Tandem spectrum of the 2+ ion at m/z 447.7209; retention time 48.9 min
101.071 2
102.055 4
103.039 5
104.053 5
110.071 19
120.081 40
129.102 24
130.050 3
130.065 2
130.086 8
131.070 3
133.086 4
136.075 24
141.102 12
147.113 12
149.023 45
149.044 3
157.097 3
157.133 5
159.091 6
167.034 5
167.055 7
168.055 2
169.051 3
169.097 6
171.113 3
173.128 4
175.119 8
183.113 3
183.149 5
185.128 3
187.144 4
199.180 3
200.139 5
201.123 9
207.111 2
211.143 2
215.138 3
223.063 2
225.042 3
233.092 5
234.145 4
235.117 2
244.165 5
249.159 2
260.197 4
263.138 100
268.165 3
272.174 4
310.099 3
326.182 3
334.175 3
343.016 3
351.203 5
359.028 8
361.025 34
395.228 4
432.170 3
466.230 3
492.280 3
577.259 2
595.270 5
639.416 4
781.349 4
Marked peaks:
102.055	imm E
120.081	imm F
129.102	y1-H2O
130.086	y1-NH3
147.113	y1
159.091	imm W
272.174	a2
334.175	y3-NH3
351.203	y3
466.230	y4
577.259	y5-H2O
595.270	y5
781.349	y6
Top hit: LWEDGFK - secure
Elemental formula: C43H59N9O12; Mass error: -1.2 ppm; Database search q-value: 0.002; Taxon: Drosophila melanogaster; Neutral mass: 893.427 Da

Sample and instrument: The material is from Drosophila melanogaster. Digestion enzyme: trypsin. The peptide ions were fragmented by HCD; the mass spectrometer was Q Exactive.